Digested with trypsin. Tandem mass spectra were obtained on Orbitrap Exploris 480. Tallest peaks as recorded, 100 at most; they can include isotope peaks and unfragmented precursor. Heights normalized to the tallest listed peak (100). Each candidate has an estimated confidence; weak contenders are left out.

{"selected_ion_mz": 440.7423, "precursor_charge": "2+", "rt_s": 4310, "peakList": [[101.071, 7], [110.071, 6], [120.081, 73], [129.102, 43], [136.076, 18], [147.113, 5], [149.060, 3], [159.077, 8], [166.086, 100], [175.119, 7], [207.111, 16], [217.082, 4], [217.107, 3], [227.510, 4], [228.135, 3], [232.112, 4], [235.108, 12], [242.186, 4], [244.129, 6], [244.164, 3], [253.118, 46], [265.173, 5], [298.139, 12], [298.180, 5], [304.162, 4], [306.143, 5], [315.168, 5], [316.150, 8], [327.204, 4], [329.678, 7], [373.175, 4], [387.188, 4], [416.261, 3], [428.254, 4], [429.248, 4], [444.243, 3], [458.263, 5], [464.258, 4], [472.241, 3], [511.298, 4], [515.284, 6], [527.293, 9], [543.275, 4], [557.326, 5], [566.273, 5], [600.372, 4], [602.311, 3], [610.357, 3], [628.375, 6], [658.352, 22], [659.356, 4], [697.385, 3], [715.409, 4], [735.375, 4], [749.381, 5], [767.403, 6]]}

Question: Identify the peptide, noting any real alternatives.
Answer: LKDTVASF, confident

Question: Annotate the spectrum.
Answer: y1 166.086; immonium F 120.081; y2 253.118; int(DTV-H2O) 298.139; y2-H2O 235.108; int(DTV) 316.150; int(AS) 159.077; y7 767.403; int(KD) 244.129; b6 628.375; b5 557.326; y7-H2O 749.381; b4 458.263; y3-H2O 306.143; b2 242.186; int(DTVA) 387.188; int(DT) 217.082; b7 715.409; a6 600.372; int(KDTV) 444.243; b7-H2O 697.385; b6-H2O 610.357

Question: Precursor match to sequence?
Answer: We calculate m/z 440.7424, so the error is -0.2 ppm.

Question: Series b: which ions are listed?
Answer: b2, b4, b5, b6 and b7.

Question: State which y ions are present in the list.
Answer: y1, y2 and y7.

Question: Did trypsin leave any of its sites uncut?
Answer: 1 left uncut: after K2.